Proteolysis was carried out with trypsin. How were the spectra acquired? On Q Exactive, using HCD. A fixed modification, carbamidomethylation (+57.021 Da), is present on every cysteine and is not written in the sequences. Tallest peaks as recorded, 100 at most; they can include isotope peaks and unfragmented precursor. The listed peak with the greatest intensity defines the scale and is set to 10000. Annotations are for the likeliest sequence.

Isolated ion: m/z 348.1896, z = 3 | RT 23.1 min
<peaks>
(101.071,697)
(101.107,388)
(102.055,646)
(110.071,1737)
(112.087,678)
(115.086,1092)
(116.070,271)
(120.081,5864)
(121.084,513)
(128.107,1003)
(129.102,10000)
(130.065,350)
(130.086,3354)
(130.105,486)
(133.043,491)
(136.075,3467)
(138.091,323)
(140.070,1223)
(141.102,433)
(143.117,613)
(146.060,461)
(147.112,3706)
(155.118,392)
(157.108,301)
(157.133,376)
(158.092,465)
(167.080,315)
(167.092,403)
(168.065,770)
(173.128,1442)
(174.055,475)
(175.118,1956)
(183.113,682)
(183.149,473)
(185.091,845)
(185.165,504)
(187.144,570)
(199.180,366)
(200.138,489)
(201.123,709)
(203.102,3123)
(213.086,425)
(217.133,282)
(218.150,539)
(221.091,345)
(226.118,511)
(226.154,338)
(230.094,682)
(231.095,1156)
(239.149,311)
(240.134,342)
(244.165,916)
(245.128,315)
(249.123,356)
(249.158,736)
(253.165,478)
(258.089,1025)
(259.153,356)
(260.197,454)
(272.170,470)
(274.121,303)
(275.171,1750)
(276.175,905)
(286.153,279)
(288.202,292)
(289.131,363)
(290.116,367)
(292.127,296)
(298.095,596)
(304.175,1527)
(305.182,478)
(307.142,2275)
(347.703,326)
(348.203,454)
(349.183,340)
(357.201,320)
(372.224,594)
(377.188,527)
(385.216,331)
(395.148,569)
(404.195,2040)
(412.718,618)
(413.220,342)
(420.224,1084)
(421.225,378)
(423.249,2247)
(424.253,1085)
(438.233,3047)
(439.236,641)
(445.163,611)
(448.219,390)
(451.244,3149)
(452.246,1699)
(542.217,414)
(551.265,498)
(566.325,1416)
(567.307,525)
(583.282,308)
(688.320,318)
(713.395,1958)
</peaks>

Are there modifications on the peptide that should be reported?
Nope.

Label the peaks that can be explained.
147.112: y(1), 218.150: y(2), 275.171: y(3), 138.091: y(3) 2+, 438.233: y(4), 566.325: y(5), 713.395: y(6), 357.201: y(6) 2+, 201.123: b(2), 129.102: y(1)-H2O, 130.086: y(1)-NH3, 200.138: y(2)-H2O, 420.224: y(4)-H2O, 412.718: y(7)-H2O 2+, 183.113: b(2)-H2O, 173.128: a(2), 292.127: int YGA, 101.107: K immonium, 102.055: E immonium, 120.081: F immonium, 136.075: Y immonium, 121.084: F immonium M+1, 130.105: y(1)-H2O M+1, 413.220: y(7)-H2O 2+ M+1, 421.225: y(4)-H2O M+1, 439.236: y(4) M+1

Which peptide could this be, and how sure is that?
1. VTEFKYGAK | 99%

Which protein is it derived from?
Pancreatic alpha-amylase (AMY2A, P04746, Homo sapiens), residues 268 to 276; number of other genes with the same peptide: 2.

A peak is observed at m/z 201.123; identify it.
The annotation at m/z 201.123 is b(2), which stands for the first 2 residues (VT), charge 1+.

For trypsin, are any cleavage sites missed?
After K5; 1 in total.